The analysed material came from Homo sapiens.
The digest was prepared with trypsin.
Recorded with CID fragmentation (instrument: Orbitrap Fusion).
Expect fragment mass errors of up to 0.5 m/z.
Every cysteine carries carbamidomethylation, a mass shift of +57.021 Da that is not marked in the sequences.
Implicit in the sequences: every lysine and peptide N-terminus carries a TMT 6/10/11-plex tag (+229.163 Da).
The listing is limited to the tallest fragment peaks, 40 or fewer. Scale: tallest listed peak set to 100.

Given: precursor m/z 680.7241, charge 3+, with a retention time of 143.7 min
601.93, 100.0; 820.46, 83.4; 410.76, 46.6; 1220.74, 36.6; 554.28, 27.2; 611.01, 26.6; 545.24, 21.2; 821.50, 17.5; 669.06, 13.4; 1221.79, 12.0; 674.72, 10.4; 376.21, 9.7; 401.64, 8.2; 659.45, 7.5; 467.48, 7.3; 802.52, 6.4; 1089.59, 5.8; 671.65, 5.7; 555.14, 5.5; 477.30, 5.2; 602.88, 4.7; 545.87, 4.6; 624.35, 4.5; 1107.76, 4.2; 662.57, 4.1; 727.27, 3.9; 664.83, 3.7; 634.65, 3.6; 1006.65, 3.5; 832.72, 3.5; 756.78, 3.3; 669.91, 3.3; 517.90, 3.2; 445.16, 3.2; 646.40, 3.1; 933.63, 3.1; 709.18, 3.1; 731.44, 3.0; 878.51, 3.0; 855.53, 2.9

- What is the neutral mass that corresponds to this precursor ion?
  In daltons, 2039.150, from (m/z − 1.00728) × 3.

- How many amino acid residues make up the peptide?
  Number of residues: 13.

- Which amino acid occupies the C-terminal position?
  K = lysine.

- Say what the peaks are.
  376.21: y1+, 410.76: y5++, 467.48: y6++, 477.30: y2+, 517.90: y7++, 545.24: b7-H2O++, 554.28: b7++, 601.93: b8-H2O++, 611.01: b8++, 624.35: y3+, 646.40: y9-H2O++, 659.45: b9++, 674.72: p-H2O+++, 731.44: b4+, 802.52: y5-H2O+, 820.46: y5+, 821.50: y5+ isotope, 878.51: b5+, 933.63: y6+, 1006.65: b6+, 1089.59: b7-H2O+, 1220.74: b8+, 1221.79: b8+ isotope

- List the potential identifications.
  LQPYFQTLPVM(ox)TK 99%

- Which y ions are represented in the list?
  y1, y2, y3, y5, y6 and y7.

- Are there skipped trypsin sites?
  The peptide contains none.